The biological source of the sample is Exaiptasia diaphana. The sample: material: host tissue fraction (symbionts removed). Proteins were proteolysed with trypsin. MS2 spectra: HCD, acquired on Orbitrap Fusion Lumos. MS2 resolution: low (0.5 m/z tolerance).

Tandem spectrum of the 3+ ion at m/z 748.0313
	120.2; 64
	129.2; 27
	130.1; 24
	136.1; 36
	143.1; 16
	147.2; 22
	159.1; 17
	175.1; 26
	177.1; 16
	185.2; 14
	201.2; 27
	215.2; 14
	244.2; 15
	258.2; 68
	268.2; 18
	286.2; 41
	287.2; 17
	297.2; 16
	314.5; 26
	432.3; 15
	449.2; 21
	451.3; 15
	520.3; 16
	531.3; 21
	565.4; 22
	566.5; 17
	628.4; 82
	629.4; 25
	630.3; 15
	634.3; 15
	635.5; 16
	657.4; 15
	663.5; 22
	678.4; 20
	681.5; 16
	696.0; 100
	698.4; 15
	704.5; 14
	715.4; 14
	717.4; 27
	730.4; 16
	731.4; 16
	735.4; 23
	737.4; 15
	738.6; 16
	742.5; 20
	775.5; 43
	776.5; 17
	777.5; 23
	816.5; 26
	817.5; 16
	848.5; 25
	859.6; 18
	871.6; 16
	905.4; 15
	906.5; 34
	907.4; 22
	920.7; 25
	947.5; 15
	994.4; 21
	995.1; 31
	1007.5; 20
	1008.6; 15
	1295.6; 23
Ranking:
* (+57.02)-DLYANTVLSGGSTMFPGIADR, probability 0.60
* D(+57.02)LYANTVLSGGSTMFPGIADR, probability 0.10
Observed mass: 2241.072 Da
Annotation for the first candidate: 120.2 (Imm-F) | 136.1 (Imm-Y) | 175.1 (y1) | 258.2 (a2) | 268.2 (b2-H2O) | 286.2 (b2) | 449.2 (b3) | 520.3 (b4) | 531.3 (y5) | 628.4 (y6) | 629.4 (y6 13C) | 634.3 (b5) | 696.0 (y14-H2O^2) | 717.4 (b6-H2O) | 735.4 (b6) | 775.5 (y7) | 776.5 (y7 13C) | 816.5 (b7-H2O) | 817.5 (b7-H2O 13C) | 906.5 (y8) | 907.4 (y8 13C) | 947.5 (b8) | 1007.5 (y9) | 1008.6 (y9 13C) | 1295.6 (y13)